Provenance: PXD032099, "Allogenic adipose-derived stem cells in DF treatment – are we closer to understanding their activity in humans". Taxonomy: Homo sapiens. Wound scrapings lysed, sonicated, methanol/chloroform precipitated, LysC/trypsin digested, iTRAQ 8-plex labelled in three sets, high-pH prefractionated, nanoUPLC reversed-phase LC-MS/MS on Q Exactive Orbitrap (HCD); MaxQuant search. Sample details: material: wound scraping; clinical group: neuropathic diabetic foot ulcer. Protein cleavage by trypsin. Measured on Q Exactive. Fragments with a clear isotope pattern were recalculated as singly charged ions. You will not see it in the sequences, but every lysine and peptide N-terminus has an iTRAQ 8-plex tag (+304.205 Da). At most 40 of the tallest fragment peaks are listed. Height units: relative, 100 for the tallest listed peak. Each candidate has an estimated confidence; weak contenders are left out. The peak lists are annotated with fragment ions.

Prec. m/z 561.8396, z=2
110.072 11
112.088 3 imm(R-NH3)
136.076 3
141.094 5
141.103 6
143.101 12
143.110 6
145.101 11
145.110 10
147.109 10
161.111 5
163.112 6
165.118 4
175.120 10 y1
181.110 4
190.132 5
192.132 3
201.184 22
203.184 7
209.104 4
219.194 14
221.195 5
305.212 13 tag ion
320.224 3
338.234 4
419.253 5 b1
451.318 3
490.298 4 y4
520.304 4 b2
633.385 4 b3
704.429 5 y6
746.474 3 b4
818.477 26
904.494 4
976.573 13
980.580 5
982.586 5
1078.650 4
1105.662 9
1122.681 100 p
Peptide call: NTILTTR
Confidence in the match: weak
Neutral mass: 1121.665 Da